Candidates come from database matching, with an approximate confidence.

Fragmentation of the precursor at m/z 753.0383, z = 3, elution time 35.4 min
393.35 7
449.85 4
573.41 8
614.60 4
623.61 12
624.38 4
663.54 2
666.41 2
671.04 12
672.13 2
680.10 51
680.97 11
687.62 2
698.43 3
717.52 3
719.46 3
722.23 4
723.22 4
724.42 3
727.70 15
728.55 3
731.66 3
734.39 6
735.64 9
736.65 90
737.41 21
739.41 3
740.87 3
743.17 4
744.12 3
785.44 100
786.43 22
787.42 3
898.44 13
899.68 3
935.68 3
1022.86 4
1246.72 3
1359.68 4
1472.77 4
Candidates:
- GFQ(deam)SIHESDMLLLPDPETAR (0.65)
- GFQSIHESDMLLLPDPETAR as its M+1 isotope (0.10)
Neutral mass: 2256.093 Da
Ion assignments (top candidate): y5 (573.41); y7 (785.44); y8 (898.44); y8++ (449.85); b11 (1246.72); b11++ (623.61); b12 (1359.68); b12++ (680.10); b13 (1472.77); b13++ (736.65); y7 isotope (786.43)

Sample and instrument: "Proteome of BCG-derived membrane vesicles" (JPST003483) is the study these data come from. Source species: Mycobacterium tuberculosis variant bovis BCG. Recorded for this sample: strain: BCG; material: membrane vesicles; extract: SDS-PAGE in-gel tryptic digest. The peptides result from digestion with trypsin. The instrument used was LTQ Orbitrap Velos Pro. The fragment scans are low resolution (about ±0.5 m/z).